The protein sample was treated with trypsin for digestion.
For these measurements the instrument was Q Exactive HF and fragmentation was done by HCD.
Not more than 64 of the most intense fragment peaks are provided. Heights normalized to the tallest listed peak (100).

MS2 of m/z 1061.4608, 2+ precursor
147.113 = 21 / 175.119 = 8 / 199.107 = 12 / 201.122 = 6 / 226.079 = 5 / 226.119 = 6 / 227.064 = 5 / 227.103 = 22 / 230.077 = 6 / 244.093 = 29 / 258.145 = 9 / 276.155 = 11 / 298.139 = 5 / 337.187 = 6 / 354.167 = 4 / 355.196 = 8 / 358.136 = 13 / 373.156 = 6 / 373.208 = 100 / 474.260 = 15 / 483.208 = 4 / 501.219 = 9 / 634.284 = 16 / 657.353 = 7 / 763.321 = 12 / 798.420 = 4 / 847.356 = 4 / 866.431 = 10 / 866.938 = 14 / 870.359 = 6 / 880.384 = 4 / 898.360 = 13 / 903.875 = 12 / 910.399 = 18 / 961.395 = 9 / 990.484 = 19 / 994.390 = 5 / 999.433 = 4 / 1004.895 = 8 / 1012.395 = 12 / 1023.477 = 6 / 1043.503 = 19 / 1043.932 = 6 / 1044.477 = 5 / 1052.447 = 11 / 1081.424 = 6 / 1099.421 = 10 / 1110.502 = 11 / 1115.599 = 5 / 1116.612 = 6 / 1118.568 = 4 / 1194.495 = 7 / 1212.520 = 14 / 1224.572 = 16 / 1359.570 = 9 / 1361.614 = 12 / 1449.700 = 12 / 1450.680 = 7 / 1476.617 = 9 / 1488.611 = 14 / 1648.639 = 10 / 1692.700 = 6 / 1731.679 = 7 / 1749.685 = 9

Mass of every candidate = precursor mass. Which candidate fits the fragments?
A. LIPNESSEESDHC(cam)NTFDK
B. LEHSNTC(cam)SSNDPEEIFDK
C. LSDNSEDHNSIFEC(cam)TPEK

Choose C, LSDNSEDHNSIFEC(cam)TPEK.

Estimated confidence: confident, 99%
Identified fragments:
373.208 y3
227.103 int(PE)
147.113 y1
910.399 y7
634.284 y5
1224.572 y10
474.260 y4
1212.520 b11
1488.611 b13
898.360 b8
763.321 y6
1361.614 y11
199.107 int(TP)
903.875 y15++
1012.395 b9
1052.447 p-H2O++
276.155 y2
1110.502 y9
1099.421 b10
1648.639 b14
1359.570 b12
961.395 y16++
258.145 y2-H2O
1749.685 b15
1476.617 y12
355.196 y3-H2O
1004.895 y17++
1731.679 b15-H2O
1194.495 b11-H2O
1081.424 b10-H2O
870.359 a8
1023.477 y8
1692.700 y14
201.122 b2
230.077 int(DN)
298.139 b3-H2O
994.390 b9-H2O